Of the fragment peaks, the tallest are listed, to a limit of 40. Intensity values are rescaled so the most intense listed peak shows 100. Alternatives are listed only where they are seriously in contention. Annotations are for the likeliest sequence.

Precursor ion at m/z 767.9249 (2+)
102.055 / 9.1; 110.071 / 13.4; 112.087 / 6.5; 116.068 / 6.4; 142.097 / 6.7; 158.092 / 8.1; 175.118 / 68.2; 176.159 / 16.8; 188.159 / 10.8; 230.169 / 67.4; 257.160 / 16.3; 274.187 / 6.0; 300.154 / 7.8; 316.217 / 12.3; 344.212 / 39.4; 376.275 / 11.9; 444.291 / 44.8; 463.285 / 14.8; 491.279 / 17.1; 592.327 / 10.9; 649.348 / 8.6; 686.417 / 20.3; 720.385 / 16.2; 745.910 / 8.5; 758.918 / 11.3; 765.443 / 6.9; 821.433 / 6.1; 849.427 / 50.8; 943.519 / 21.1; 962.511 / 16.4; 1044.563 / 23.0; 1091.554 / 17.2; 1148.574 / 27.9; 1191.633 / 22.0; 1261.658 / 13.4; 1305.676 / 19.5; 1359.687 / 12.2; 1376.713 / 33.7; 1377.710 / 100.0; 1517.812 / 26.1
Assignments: 175.118 y1, 230.169 intact tag, 849.427 b6, 444.291 y4, 344.212 b1, 1148.574 b9, 1044.563 y10, 1191.633 y11, 943.519 y9, 686.417 y6, 1091.554 b8, 491.279 b2, 962.511 b7, 257.160 y2-NH3, 720.385 b5, 463.285 a2, 1261.658 b10, 316.217 a1, 758.918 parent-H2O++, 592.327 b3, 102.055 E immonium, 649.348 b4, 158.092 y1-NH3, 300.154 internal IEG, 112.087 R-NH3 immonium, 821.433 a6, 274.187 y2
Match: (tmt)-NFTGAEIEGLVR
Reliability: almost certain, 99%
PTMs: a TMT 6/10/11-plex tag on the N-terminus | Molecular formula: C65[13C]4H112N17[15N]O21 | Cleavages seen: 11 of 11 | Taxon: Nematostella vectensis | Precursor neutral mass: 1533.835 Da

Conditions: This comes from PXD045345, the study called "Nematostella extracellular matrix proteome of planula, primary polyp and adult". Sample organism: Nematostella vectensis. The sample: material: decellularized mesoglea (extracellular matrix). The digestion used trypsin. Spectra from Q Exactive.